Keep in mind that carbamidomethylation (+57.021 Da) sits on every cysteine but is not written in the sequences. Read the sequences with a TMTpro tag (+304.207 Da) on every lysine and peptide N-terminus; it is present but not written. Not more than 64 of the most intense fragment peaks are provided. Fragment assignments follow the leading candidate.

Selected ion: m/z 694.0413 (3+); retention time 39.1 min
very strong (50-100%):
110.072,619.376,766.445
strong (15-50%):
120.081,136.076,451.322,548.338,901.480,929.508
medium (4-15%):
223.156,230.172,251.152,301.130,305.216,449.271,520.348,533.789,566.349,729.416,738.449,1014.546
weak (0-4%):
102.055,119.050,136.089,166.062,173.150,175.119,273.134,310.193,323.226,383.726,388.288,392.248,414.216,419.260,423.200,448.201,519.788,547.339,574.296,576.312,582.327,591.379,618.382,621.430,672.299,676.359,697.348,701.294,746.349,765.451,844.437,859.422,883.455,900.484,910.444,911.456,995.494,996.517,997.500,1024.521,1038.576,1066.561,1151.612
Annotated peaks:
451.322	y1
566.349	y2
729.416	y3
844.437	y4
1014.546	y6
1151.612	y7
576.312	y7^2
392.248	b1
449.271	b2
548.338	b3
619.376	b4
766.445	b5
929.508	b6
1066.561	b7
533.789	b7^2
676.359	b10^2
414.216	y4-NH3^2
883.455	y5-H2O
520.348	a3
591.379	a4
738.449	a5
1038.576	a7
223.156	internal HL-CO
251.152	internal HL
273.134	internal YH-CO
301.130	internal YH
423.200	internal HLGD
448.201	internal FYH
110.072	Imm-H
120.081	Imm-F
136.076	Imm-Y
305.216	intact tag
Top candidate: SGVAFYHLGDYDK (very high)
Mods: only the fixed ones
Mass error: +4.7 ppm
Matched intensity: 84%
Precursor neutral mass: 2079.102 Da
Residues whose order the peaks leave open: L8-G9

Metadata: Sample origin: Mus musculus. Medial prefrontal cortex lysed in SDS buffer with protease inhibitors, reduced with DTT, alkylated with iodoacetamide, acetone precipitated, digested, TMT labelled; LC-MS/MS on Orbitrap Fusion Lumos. Sample details: material: medial prefrontal cortex. The peptides result from digestion with trypsin. Note that the instrument was Orbitrap Fusion Lumos.